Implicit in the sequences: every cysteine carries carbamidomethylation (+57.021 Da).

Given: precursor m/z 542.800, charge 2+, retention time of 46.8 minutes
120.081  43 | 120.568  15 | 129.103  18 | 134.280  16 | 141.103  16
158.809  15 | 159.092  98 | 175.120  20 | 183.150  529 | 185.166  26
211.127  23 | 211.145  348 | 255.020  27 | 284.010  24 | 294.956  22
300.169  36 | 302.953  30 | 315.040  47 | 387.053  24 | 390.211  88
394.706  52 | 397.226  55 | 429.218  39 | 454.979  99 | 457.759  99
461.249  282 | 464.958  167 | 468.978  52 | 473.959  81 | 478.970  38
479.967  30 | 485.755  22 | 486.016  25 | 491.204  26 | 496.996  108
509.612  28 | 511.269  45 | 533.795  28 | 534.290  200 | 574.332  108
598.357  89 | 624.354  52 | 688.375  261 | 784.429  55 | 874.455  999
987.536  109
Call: PIWNLATNR
Chance of being right: 0.99
Calculated monoisotopic mass: 1083.5825 Da
Intensity explained: 72%
Backbone bonds with an ion: 7 of 8
Protein's organism: Homo sapiens
Residues whose order the peaks leave open: T7-N8
Peak assignments:
  175.120 y1 +R
  390.211 y3 +TN
  461.249 y4 +A
  574.332 y5 +L
  688.375 y6 +N
  874.455 y7 +W
  987.536 y8 +I
  211.145 b2 +PI
  397.226 b3 +W
  511.269 b4 +N
  624.354 b5 +L
  429.218 y7-NH3 2+
  485.755 y8-NH3 2+
  183.150 a2
  533.795 precursor-H2O 2+
  534.290 precursor-NH3 2+
  300.169 internal-IW
  159.092 imm(W)

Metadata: Source organism: Homo sapiens. Precursors were fragmented using HCD.